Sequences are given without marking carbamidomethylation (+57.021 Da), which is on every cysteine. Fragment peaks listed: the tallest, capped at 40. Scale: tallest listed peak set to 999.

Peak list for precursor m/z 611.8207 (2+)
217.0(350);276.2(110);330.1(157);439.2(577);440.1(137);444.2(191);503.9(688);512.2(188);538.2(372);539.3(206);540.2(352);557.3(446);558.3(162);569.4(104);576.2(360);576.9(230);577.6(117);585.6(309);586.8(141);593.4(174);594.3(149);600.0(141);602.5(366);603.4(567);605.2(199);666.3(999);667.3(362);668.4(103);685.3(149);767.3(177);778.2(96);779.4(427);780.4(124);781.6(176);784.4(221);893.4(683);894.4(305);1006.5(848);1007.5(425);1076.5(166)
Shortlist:
  SELNIQVYEK, high, 99%
Calculated mass: 1221.6241 Da | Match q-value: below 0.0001 | Residues whose order the peaks leave open: S1-E2
Explained peaks: 276.2 (y2), 439.2 (y3), 538.2 (y4), 666.3 (y5), 779.4 (y6), 893.4 (y7), 1006.5 (y8), 503.9 (y8++), 217.0 (b2), 330.1 (b3), 444.2 (b4), 557.3 (b5), 685.3 (b6), 784.4 (b7), 1076.5 (b9), 540.2 (b5-NH3), 767.3 (b7-NH3), 602.5 (p-H2O++), 440.1 (y3 iso1), 558.3 (b5 iso1), 667.3 (y5 iso1), 780.4 (y6 iso1), 894.4 (y7 iso1), 1007.5 (y8 iso1)

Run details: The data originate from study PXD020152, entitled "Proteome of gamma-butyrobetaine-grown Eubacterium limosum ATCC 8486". The sample under study is from Eubacterium limosum. The sample: strain: ATCC 8486; genome: CP019962.1; material: cells; treatment: gamma-butyrobetaine as growth substrate; dose: 50 mM; medium: defined anaerobic low salt medium. Cleaved with trypsin. Measured on Orbitrap Fusion. Fragment masses are of low resolution, good to about 0.5 m/z.